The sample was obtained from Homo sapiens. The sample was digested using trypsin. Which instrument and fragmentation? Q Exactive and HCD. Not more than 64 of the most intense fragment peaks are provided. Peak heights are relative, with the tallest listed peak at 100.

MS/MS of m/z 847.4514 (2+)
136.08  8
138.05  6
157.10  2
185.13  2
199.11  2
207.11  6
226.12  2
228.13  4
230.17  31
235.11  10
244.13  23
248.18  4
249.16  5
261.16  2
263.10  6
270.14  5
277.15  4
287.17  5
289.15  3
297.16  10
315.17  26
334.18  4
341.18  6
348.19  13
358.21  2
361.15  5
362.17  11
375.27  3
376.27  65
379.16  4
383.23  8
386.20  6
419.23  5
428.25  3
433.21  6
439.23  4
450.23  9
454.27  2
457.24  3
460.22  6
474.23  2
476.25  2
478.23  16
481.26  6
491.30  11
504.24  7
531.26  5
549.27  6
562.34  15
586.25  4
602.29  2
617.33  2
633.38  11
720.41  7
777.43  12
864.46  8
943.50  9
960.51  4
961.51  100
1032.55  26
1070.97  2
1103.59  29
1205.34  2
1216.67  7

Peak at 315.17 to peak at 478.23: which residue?
Gap of 163.06 observed, consistent with residue mass 163.06 for tyrosine (Y).

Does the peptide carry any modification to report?
Yes. Reportable: a TMT 6/10/11-plex tag on K16.

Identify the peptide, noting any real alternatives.
1) SGVAYIAAPSGSAADK[+229.1629]	99%

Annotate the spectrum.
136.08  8 imm(Y)
138.05  6 ?
157.10  2 GV internal
185.13  2 IA internal
199.11  2 ?
207.11  6 AY-CO internal
226.12  2 b3-H2O
228.13  4 GVA internal
230.17  31 cleaved tag
235.11  10 AY internal
244.13  23 b3
248.18  4 ?
249.16  5 YI-CO internal
261.16  2 ?
263.10  6 ?
270.14  5 ?
277.15  4 YI internal
287.17  5 a4
289.15  3 ?
297.16  10 b4-H2O
315.17  26 b4
334.18  4 VAY internal
341.18  6 ?
348.19  13 AYI internal
358.21  2 ?
361.15  5 ?
362.17  11 ?
375.27  3 ?
376.27  65 y1
379.16  4 ?
383.23  8 ?
386.20  6 ?
419.23  5 AYIA internal
428.25  3 ?
433.21  6 ?
439.23  4 ?
450.23  9 a5
454.27  2 ?
457.24  3 ?
460.22  6 b5-H2O
474.23  2 ?
476.25  2 ?
478.23  16 b5
481.26  6 y8++
491.30  11 y2
504.24  7 ?
531.26  5 ?
549.27  6 ?
562.34  15 y3
586.25  4 ?
602.29  2 ?
617.33  2 ?
633.38  11 y4
720.41  7 y5
777.43  12 y6
864.46  8 y7
943.50  9 y8-H2O
960.51  4 ?
961.51  100 y8
1032.55  26 y9
1070.97  2 ?
1103.59  29 y10
1205.34  2 ?
1216.67  7 y11

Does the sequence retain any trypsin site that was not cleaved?
There are none.

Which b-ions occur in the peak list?
b3, b4 and b5.